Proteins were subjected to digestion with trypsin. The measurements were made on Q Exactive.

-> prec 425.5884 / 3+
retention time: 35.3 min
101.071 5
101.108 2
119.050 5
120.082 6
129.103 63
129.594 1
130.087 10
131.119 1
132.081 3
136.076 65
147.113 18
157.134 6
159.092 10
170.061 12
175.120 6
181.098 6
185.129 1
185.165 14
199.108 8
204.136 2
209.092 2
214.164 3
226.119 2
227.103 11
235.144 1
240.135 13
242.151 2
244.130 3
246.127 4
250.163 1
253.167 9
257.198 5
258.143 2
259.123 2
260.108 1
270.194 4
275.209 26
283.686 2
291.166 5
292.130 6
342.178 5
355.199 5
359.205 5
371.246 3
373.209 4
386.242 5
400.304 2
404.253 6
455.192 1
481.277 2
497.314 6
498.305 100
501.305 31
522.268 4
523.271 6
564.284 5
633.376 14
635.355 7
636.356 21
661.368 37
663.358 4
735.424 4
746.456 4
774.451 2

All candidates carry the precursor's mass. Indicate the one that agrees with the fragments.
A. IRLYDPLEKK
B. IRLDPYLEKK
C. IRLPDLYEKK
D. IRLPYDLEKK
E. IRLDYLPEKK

IRLDYLPEKK, choice E.

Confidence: 99%
Peak assignments: 147.113 [y1 +K], 275.209 [y2 +K], 404.253 [y3 +E], 501.305 [y4 +P], 270.194 [b2 +IR], 498.305 [b4 +LD], 661.368 [b5 +Y], 774.451 [b6 +L], 129.103 [y1-18], 130.087 [y1-17], 257.198 [y2-18], 129.594 [y2-17^2], 386.242 [y3-18], 242.151 [y4-18^2], 253.167 [b2-17], 481.277 [b4-17], 633.376 [a5], 746.456 [a6], 199.108 [int. PE-28], 209.092 [int. PE-18], 227.103 [int. PE], 240.135 [int. EK-18], 258.143 [int. EK], 355.199 [int. PEK], 101.108 [immonium K], 136.076 [immonium Y]